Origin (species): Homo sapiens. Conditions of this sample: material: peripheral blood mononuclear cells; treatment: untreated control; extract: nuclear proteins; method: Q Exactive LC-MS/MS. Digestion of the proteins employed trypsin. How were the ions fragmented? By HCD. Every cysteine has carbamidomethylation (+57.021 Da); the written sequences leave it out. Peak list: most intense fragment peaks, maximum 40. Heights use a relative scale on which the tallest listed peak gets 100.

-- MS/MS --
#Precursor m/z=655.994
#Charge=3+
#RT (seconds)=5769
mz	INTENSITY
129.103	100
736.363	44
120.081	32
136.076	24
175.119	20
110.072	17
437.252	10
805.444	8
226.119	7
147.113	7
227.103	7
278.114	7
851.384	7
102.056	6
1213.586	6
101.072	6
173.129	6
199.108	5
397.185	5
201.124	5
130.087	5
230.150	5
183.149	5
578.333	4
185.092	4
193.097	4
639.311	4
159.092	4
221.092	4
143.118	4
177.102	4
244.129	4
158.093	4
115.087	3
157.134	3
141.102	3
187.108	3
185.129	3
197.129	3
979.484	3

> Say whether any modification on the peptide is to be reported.
No, none to report.

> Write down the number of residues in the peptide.
Residues: 17.

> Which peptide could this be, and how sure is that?
TKGYGFVSFKDPSDYVR
Match probability: 99%
Could also be: n/a

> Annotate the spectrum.
175.12 y(1)
437.25 y(3)
639.31 y(5)
736.36 y(6)
851.38 y(7)
979.48 y(8)
1213.59 y(10)
230.15 b(2)
158.09 y(1)-NH3
278.11 internal-GYG
120.08 immonium F
136.08 immonium Y

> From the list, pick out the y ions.
y1, y3, y5, y6, y7, y8 and y10.

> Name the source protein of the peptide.
RNA-binding protein 42 (RBM42, Q9BTD8), residues 421 to 437.

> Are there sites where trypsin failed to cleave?
2 missed, following K2 and K10.

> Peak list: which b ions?
b2.